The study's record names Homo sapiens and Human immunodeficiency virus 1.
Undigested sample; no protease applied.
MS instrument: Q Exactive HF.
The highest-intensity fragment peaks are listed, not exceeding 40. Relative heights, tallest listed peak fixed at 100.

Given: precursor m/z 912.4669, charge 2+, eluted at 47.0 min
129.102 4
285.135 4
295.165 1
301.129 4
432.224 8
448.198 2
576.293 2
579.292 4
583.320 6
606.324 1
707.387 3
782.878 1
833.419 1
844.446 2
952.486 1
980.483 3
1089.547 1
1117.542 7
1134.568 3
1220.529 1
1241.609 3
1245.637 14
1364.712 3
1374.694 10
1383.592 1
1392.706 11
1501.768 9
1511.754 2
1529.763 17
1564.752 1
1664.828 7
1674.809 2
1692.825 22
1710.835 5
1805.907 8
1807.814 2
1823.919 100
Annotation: 285.135 (int. FH), 295.165 (y2), 301.129 (int. HY), 432.224 (y3), 448.198 (int. FHY), 576.293 (int. KFHY), 579.292 (y4), 583.320 (b5), 707.387 (y5), 833.419 (b7), 844.446 (y6), 952.486 (a8), 980.483 (b8), 1089.547 (a9), 1117.542 (b9), 1241.609 (y9), 1245.637 (b10), 1364.712 (a11), 1374.694 (b11-18), 1392.706 (b11), 1501.768 (a12), 1511.754 (b12-18), 1529.763 (b12), 1664.828 (a13), 1674.809 (b13-18), 1692.825 (b13), 1710.835 (y13), 1823.919 (precursor)
Best hit: LPRTDYSFHKFHYL [99%]
Monoisotopic mass: 1822.9155 Da
Mass error: +2.1 ppm
Matched intensity: 92%
Bond coverage: 9 of 13
Protein: HLA class II histocompatibility antigen, DP alpha 1 chain (HLA-DPA1, P20036)
Residues: 169-182
Observed mass: 1822.919 Da